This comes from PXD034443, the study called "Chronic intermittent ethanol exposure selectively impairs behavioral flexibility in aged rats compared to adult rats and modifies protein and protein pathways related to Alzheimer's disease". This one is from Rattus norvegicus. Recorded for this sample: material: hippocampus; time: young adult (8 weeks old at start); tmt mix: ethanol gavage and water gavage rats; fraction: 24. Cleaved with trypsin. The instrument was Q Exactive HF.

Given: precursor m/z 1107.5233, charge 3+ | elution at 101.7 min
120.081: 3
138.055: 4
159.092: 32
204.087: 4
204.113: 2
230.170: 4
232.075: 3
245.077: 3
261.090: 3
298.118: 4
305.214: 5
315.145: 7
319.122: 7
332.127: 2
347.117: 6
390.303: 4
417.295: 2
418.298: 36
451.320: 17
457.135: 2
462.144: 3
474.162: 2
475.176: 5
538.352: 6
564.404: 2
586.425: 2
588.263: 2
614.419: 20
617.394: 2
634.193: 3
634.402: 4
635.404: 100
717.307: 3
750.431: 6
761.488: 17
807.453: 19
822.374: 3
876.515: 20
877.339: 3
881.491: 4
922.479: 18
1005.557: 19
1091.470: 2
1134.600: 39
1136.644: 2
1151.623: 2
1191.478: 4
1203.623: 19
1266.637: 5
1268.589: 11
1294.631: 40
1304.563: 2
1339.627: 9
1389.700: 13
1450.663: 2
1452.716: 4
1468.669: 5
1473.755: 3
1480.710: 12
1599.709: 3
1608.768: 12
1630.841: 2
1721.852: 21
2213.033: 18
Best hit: [+304.2071]-LPVFDEEC[+57.0215]WQLMEAC[+57.0215]WDGDPSK[+304.2071]
Estimated confidence: firm, 99%
Modified residues: a TMTpro tag on the N-terminus, carbamidomethylation on C8, carbamidomethylation on C15 and a TMTpro tag on K22
Chemical formula: C135[13C]14H220N30[15N]4O45S3
Monoisotopic mass: 3319.5485 Da
Intensity explained: 83%
Bonds covered: 19 of 21
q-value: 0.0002
Species: Rattus norvegicus
Measured neutral mass: 3319.548 Da
Peak assignments:
* 635.404 = y3
* 1294.631 = b8
* 1134.600 = b7
* 418.298 = b1
* 159.092 = W immonium
* 1721.852 = b11
* 614.419 = b3
* 876.515 = b5
* 807.453 = y5
* 1005.557 = b6
* 922.479 = y6
* 451.320 = y1
* 761.488 = b4
* 1480.710 = b9
* 1608.768 = b10
* 1268.589 = y8
* 1339.627 = y9
* 315.145 = int WQ
* 319.122 = int C[+57.0215]W-CO
* 347.117 = int C[+57.0215]W
* 750.431 = y4
* 538.352 = y2
* 1468.669 = y10
* 475.176 = int C[+57.0215]WQ
* 1266.637 = a8
* 305.214 = tag ion
* 390.303 = a1
* 1452.716 = a9
* 1599.709 = y11
* 261.090 = int ME
* 717.307 = int PVFDEE
* 462.144 = int C[+57.0215]WD
* 232.075 = int AC[+57.0215]
* 245.077 = int DE
* 120.081 = F immonium
* 588.263 = int C[+57.0215]WQL
* 617.394 = y3-H2O
* 586.425 = a3
* 474.162 = int WDGD
* 1450.663 = y10-H2O
* 332.127 = int MEA